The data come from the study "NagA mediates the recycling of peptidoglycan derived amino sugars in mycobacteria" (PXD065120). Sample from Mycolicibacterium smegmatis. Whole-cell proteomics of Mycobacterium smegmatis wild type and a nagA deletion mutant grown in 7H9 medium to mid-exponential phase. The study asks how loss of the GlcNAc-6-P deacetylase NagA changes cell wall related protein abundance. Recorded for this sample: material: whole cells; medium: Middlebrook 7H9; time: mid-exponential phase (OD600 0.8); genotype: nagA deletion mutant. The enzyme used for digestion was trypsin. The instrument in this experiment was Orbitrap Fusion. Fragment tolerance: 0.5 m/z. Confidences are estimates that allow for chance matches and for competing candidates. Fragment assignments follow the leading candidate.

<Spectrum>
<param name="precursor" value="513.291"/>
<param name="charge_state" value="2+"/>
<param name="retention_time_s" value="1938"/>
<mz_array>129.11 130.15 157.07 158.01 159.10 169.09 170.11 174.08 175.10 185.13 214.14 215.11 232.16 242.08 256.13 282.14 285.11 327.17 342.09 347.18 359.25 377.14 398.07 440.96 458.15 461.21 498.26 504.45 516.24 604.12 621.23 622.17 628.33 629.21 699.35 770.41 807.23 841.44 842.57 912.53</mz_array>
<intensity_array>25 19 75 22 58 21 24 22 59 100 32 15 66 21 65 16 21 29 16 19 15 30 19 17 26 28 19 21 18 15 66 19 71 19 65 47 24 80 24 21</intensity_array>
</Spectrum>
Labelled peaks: 175.10 y1 | 458.15 y4 | 628.33 y6 | 699.35 y7 | 770.41 y8 | 841.44 y9 | 912.53 y10 | 185.13 b2 | 256.13 b3 | 327.17 b4 | 498.26 y5-NH3 | 157.07 a2 | 504.45 p-H2O 2+ | 629.21 y6 isotope | 842.57 y9 isotope
Match: LAAAALGGPER
Probability correct: 99%
Calculated monoisotopic mass: 1024.5665 Da
Intensity explained: 53%
Bonds covered: 7 of 10
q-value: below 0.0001
Species: Mycolicibacterium smegmatis
Precursor neutral mass: 1024.567 Da